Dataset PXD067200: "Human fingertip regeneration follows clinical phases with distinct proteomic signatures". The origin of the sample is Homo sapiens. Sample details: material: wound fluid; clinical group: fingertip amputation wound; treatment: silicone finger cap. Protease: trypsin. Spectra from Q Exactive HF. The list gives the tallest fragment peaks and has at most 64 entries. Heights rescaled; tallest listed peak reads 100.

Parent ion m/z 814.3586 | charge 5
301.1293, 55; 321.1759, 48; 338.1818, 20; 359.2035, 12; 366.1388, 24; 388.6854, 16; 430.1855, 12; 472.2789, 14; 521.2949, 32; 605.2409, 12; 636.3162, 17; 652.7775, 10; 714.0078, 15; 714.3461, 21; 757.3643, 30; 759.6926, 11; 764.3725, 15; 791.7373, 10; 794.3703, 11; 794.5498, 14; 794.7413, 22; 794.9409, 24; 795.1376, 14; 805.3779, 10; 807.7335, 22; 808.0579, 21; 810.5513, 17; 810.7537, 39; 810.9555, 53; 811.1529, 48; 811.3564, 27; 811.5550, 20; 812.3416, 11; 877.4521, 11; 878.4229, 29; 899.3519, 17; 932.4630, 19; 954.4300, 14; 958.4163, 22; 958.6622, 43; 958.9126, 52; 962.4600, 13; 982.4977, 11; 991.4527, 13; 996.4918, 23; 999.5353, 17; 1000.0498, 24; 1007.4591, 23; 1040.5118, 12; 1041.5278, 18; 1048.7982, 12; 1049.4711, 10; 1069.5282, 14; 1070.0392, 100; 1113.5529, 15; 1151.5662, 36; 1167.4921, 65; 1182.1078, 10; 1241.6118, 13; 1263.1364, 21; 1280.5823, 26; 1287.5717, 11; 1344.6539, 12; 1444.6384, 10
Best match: VHTEC[+57.0215]C[+57.0215]HGDLLEC[+57.0215]ADDRADLAK[+58.0055]YIC[+57.0215]ENQDSISSK - 0.35; else something else - 0.65
Fragment ions: 1167.4921 is y10; 810.9555 is precursor-NH3^5; 321.1759 is y3; 811.1529 is precursor-NH3^5 isotope; 810.7537 is precursor-H2O^5; 521.2949 is y5; 878.4229 is y8; 811.3564 is precursor-NH3^5 2nd isotope; 1280.5823 is y11; 366.1388 is b9+++; 1007.4591 is y9; 338.1818 is b3; 811.5550 is precursor-NH3^5 3rd isotope; 899.3519 is b15++; 636.3162 is y6; 764.3725 is y7; 1069.5282 is y18-H2O++; 991.4527 is y25+++; 1048.7982 is y27+++; 605.2409 is b10++; 652.7775 is b11-H2O++